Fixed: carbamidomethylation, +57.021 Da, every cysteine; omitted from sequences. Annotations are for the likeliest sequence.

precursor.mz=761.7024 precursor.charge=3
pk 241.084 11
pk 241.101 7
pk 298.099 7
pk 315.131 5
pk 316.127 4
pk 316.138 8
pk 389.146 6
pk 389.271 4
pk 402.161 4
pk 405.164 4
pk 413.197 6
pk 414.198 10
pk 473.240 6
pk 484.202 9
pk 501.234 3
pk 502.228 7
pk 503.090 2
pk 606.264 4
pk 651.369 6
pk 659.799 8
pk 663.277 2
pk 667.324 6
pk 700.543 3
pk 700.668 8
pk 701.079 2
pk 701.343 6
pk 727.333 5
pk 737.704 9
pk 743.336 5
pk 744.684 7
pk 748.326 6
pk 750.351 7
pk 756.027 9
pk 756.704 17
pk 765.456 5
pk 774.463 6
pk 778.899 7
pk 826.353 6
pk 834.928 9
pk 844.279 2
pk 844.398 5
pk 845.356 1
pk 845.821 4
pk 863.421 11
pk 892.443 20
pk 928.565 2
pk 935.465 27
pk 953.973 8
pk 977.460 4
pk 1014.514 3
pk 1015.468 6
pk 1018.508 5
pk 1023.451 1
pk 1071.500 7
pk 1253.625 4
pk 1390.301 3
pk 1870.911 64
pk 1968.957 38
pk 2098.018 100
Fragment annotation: b3-NH3 = 298.099, b3 = 315.131, b4 = 414.198, a5 = 473.240, b5-NH3 = 484.202, b5 = 501.234, b7 = 727.333, parent-NH3(3+) = 756.027, y12(2+) = 778.899, y15(2+) = 935.465, y16 = 1968.957, y17 = 2098.018
Potential peptides:
  GQEVSPEYDKDICIFLQNK (90%)
Modified residues: only the fixed ones
Chemical formula: C100H155N25O34S
Precursor mass error: -1.5 ppm
Bonds covered: 5 of 18
From protein: Uncharacterized protein (SAMN05444388_10779, A0A1M5QL58)
Protein's organism: Flavobacterium johnsoniae
Neutral mass: 2282.085 Da

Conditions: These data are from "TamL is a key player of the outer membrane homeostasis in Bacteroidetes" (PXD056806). The sample derives from Flavobacterium johnsoniae. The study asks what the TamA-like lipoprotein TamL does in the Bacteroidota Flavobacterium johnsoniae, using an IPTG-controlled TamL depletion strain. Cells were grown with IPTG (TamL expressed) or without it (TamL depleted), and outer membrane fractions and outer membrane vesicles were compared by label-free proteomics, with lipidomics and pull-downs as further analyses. Recorded for this sample: medium: CYE medium. Digest: trypsin. MS instrument: timsTOF Pro.